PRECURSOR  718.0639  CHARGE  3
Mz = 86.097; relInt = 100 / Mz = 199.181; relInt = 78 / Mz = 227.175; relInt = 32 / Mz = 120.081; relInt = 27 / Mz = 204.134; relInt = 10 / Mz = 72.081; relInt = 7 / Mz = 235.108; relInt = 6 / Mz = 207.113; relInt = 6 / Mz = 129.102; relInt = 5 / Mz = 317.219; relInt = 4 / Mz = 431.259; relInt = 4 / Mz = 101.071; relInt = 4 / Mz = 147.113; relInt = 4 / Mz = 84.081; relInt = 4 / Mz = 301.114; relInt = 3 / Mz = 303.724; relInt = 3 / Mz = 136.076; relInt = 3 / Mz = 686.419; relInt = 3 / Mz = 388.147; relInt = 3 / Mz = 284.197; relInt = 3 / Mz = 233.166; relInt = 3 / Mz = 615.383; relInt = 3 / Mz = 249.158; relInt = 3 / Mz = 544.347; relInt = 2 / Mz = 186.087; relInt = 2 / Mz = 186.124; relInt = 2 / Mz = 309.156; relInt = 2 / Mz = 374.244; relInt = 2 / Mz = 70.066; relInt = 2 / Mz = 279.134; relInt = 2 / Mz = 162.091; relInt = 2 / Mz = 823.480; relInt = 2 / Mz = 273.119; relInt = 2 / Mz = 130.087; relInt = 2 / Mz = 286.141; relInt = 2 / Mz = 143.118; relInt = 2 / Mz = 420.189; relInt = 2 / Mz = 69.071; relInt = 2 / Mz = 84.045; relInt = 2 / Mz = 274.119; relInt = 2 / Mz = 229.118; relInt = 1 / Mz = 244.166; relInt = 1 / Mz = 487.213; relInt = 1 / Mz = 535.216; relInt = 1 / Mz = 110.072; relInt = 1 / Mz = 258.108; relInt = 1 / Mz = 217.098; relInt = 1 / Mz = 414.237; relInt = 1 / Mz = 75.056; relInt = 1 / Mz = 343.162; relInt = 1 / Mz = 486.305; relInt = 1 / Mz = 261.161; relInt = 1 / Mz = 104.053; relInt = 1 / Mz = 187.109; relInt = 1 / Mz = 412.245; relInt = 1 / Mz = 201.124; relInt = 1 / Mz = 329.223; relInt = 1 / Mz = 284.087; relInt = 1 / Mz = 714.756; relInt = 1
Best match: LIFSGQDVEQIVHAALNLGK (confidence 0.99)
Modified residues: none; Molecular formula: C97H158N26O29; Monoisotopic mass: 2151.1688 Da; Share of listed intensity explained: 90%; Backbone bonds with an ion: 10 of 19; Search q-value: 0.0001; Precursor neutral mass: 2151.170 Da; Order not shown by the fragments: S4-V12
Fragment matches: 86.097 (imm(L/I)), 199.181 (a(2)), 227.175 (b(2)), 120.081 (imm(F)), 204.134 (y(2)), 72.081 (imm(V)), 235.108 (int. FS), 207.113 (int. FS-CO), 129.102 (y(1)-H2O), 317.219 (y(3)), 431.259 (y(4)), 101.071 (imm(Q)), 147.113 (y(1)), 84.081 (imm(K-NH3)), 301.114 (int. GQD), 686.419 (y(7)), 388.147 (int. SGQD), 233.166 (int. IF-CO), 615.383 (y(6)), 544.347 (y(5)), 186.087 (int. GQ), 186.124 (y(2)-H2O), 374.244 (b(3)), 823.480 (y(8)), 273.119 (int. SGQ), 130.087 (y(1)-NH3), 420.189 (int. FSGQ), 84.045 (imm(E-H2O)), 229.118 (int. VE), 110.072 (imm(H)), 258.108 (int. EQ), 217.098 (int. FS-H2O), 414.237 (y(4)-NH3), 343.162 (int. QDV), 261.161 (int. IF), 187.109 (y(2)-NH3), 412.245 (y(8)++), 201.124 (int. VE-CO)

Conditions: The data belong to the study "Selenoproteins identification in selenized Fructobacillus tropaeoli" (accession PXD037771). Sample: Fructobacillus tropaeoli. Recorded for this sample: strain: CRL 2034; material: cell-free extract; medium: MRSf; time: 24 h growth; extract: size-exclusion chromatography selenium peak fraction, trypsin digest. Proteins were proteolysed with trypsin. Mass spectrometer Q Exactive HF, fragmentation HCD.